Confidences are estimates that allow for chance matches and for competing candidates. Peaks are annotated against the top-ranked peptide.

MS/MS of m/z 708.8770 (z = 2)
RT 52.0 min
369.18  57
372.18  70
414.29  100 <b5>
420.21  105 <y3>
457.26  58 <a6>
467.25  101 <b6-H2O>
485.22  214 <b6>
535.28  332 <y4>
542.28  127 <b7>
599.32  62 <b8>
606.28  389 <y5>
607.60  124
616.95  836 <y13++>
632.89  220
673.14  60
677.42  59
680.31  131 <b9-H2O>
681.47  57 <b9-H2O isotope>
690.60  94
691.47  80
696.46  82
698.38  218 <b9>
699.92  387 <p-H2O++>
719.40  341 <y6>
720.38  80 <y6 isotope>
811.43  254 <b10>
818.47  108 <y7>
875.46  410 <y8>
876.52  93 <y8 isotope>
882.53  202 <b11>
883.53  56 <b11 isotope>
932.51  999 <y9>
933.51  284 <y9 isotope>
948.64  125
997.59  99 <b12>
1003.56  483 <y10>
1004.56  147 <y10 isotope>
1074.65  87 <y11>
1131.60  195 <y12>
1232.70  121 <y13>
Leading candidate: AITGAAGGVLADSWK [99%]
Mods: none
Molecular formula: C63H101N17O20
Calculated monoisotopic mass: 1415.7409 Da
Bonds covered: 11 of 14
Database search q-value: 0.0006
From protein: Membrane protease subunit, stomatin/prohibitin family, contains C-terminal Zn-ribbon domain (SAMN02745229_00391, A0A1M5ST47)
Position in protein: 6-20
Measured neutral mass: 1415.739 Da
Residues whose order the peaks leave open: A1-I2, S13-K15

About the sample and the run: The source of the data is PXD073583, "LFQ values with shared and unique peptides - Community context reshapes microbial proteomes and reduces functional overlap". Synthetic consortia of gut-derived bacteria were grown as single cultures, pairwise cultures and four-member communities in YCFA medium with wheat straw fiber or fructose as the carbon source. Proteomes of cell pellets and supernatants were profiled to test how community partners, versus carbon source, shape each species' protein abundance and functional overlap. Sample conditions: medium: YCFA medium. Protease used: trypsin. Fragmentation: CID. Expect fragment mass errors of up to 0.5 m/z.